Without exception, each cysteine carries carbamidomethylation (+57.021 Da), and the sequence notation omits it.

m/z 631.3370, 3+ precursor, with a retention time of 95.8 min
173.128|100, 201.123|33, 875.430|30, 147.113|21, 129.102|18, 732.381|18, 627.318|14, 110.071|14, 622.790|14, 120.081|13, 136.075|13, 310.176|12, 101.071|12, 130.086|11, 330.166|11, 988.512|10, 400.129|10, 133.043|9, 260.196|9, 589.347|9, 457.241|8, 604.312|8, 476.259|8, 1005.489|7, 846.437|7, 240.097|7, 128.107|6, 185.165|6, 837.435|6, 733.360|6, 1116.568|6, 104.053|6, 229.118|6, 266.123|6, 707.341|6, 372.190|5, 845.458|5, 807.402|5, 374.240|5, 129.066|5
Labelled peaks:
* 147.113 = y1
* 260.196 = y2
* 374.240 = y3
* 707.341 = y6
* 875.430 = y8
* 988.512 = y9
* 1116.568 = y10
* 627.318 = y11 2+
* 732.381 = y13 2+
* 846.437 = y15 2+
* 201.123 = b2
* 330.166 = b3
* 129.102 = y1-H2O
* 130.086 = y1-NH3
* 837.435 = y15-H2O 2+
* 173.128 = a2
* 229.118 = int(VE)
* 266.123 = int(HQ)
* 476.259 = int(PIHQ)
* 589.347 = int(PIHQL)
* 101.071 = imm Q
* 104.053 = imm M
* 110.071 = imm H
Match: TVEVPIHQLPASMDNLK 0.99
Precursor error: +1.0 ppm; Cleavages seen: 11 of 16; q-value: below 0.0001; Protein's organism: Mus musculus; Observed mass: 1890.989 Da; Residues the ladder does not order: T1-V2, P5-I6, P10-A11, S12-D14

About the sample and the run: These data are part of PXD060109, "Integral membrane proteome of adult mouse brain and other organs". The analysed material came from Mus musculus. The sample: genotype: wild type; material: kidney; extract: integral membrane fraction (carbonate-extracted); time: adult. Proteins were subjected to digestion with trypsin.